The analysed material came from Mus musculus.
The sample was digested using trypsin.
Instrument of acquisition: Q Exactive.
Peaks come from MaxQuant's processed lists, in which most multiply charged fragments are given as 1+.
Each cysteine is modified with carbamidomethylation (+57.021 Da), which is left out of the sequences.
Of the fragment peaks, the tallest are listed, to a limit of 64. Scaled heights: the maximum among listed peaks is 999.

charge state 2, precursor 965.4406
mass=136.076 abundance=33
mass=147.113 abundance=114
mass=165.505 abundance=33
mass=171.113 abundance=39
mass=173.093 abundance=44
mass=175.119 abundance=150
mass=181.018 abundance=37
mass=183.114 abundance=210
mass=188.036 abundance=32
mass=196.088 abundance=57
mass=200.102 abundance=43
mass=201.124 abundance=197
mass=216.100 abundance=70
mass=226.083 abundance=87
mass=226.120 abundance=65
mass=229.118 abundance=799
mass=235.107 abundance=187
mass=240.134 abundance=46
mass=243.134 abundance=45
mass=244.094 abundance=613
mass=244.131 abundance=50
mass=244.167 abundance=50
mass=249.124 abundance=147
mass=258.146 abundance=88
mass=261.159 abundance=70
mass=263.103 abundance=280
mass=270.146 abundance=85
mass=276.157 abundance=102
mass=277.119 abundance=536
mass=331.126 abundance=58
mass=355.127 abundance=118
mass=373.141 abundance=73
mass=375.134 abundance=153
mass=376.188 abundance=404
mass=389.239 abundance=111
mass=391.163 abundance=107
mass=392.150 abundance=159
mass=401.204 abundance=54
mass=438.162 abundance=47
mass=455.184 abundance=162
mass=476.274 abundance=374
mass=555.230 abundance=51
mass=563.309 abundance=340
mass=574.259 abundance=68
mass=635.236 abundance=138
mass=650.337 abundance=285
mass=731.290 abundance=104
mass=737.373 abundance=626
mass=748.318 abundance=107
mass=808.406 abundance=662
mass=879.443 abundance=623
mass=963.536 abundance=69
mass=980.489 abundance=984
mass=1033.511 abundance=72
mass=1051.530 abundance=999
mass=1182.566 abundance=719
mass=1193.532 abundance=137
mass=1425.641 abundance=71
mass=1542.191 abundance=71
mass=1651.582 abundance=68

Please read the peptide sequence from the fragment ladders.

The precursor at m/z 965.4406, charge 2+, has a neutral mass of 1928.867 Da.

y series, read from the C-terminus, starting from water plus a proton (19.018):
y1 147.113: +128.095 = K
y2 276.157: +129.044 = E
y3 389.239: +113.082 = L/I
y4 476.274: +87.035 = S
y5 563.309: +87.035 = S
y6 650.337: +87.028 = S
y7 737.373: +87.036 = S
y8 808.406: +71.033 = A
y9 879.443: +71.037 = A
y10 980.489: +101.046 = T
y11 1051.530: +71.041 = A
y12 1182.566: +131.036 = M
y14 1425.641: +243.075 = a gap that fits D + Q, or E + N (order open)
From the last y ion to the whole peptide (MH+): 504.23 = a gap that this step does not resolve

b ladder from the N-terminus, baseline proton = 1.007:
b2 229.118: +228.111 = a gap that fits D + L/I, or E + V, or M + P (order open)
b3 376.188: +147.070 = F
b 748.318: +372.130 = a gap that this step does not resolve
b 1193.532: +445.214 = a gap that this step does not resolve

Across the two ladders, b 376.188 to the complement of y 1425.641: 129.05 = E

Sequence with mass gaps: {228.111}FE{243.075}MATAASSSSLEK. L stands for leucine or isoleucine, which have the same mass.

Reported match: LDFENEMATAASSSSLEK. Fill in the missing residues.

228.111 Da is LD, whose residues add up to 228.111.
243.075 Da is NE, whose residues add up to 243.086.
Its calculated mass is 1928.867 Da, and the precursor gives 1928.867.

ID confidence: firm
Interpreted peaks:
y1 +K	147.113
y2 +E	276.157
y3 +L	389.239
y4 +S	476.274
y5 +S	563.309
y6 +S	650.337
y7 +S	737.373
y8 +A	808.406
y9 +A	879.443
y10 +T	980.489
y11 +A	1051.530
y12 +M	1182.566
y14 +NE	1425.641
b2 +LD	229.118
b3 +F	376.188
b6 +ENE	748.318
b11	1193.532
y2-H2O	258.146
y11-H2O	1033.511
b6-NH3	731.290
a2	201.124
int AT	173.093
int EN-CO	216.100
int EN-H2O	226.083
int ATA-H2O	226.120
int DF-CO	235.107
int LE	243.134
int EN	244.094
int ATA	244.131
int FE-CO	249.124
int DF	263.103
int FE	277.119
int NEM	375.134
int FEN	391.163